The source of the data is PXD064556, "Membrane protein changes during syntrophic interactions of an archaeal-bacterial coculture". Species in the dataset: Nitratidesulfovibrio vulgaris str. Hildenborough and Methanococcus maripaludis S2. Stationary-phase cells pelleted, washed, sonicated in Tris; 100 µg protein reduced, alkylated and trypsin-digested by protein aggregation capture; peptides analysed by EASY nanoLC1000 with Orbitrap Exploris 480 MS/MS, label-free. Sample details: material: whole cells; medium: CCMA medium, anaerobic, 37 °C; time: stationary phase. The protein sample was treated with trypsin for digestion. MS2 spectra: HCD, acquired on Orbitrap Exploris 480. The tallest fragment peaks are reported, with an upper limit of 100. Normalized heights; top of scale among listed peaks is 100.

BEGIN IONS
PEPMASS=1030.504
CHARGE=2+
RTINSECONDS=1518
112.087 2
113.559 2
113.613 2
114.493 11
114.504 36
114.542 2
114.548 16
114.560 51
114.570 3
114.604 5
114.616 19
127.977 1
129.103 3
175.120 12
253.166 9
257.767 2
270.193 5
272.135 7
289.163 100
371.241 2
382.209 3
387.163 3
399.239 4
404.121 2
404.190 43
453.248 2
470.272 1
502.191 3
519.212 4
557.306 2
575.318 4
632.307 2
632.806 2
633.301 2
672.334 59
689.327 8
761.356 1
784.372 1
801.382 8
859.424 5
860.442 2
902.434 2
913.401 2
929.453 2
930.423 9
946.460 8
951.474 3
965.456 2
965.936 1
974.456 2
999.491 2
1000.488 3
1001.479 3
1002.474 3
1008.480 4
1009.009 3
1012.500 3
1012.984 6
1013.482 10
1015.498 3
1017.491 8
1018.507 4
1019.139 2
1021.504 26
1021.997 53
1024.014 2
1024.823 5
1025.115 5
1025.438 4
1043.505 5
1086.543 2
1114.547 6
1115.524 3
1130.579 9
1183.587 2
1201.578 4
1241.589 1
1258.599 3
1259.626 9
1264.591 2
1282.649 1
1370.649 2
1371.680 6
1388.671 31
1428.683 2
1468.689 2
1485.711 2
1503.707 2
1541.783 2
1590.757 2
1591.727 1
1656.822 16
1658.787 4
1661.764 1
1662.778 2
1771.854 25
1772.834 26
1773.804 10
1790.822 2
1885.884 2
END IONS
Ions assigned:
y1 +R	175.120
y2 +N	289.163
y3 +D	404.190
y4 +D	519.212
y5 +I	632.307
y6 +G	689.327
y8 +GL	859.424
y9 +S	946.460
y10 +A	1017.491
y11 +L	1130.579
y12 +E	1259.626
y13 +E	1388.671
y14 +D	1503.707
y16 +AS	1661.764
y17 +E	1790.822
b2 +LR	270.193
b3 +E	399.239
b4 +A	470.272
b5 +S	557.306
b6 +D	672.334
b7 +E	801.382
b8 +E	930.423
b9 +L	1043.505
b10 +A	1114.547
b11 +S	1201.578
b12 +G	1258.599
b13 +L	1371.680
b14 +G	1428.683
b15 +I	1541.783
b16 +D	1656.822
b17 +D	1771.854
b18 +N	1885.884
y2-NH3	272.135
y3-NH3	387.163
y4-NH3	502.191
y10-H2O	999.491
y10-NH3	1000.488
y13-H2O	1370.649
y14-H2O	1485.711
y17-NH3	1773.804
y18-NH3++	965.456
b2-NH3	253.166
b3-NH3	382.209
b4-NH3	453.248
b8-NH3	913.401
b12-NH3	1241.589
a3	371.241
a10	1086.543
precursor-H2O++	1021.504
precursor-NH3++	1021.997
immonium R-NH3	112.087
y16 13C	1662.778
Call: LREASDEELASGLGIDDNR, 99%
Modified residues: none | Chemical formula: C83H138N26O35 | Theoretical neutral mass: 2058.9818 Da | Intensity explained: 66% | Backbone bonds with an ion: 17 of 18 | Protein match: Transcription termination/antitermination protein NusA (nusA, Q72EQ9) | Protein positions: 382-400 | Taxon: Nitratidesulfovibrio vulgaris | Order taken from the database: L1-R2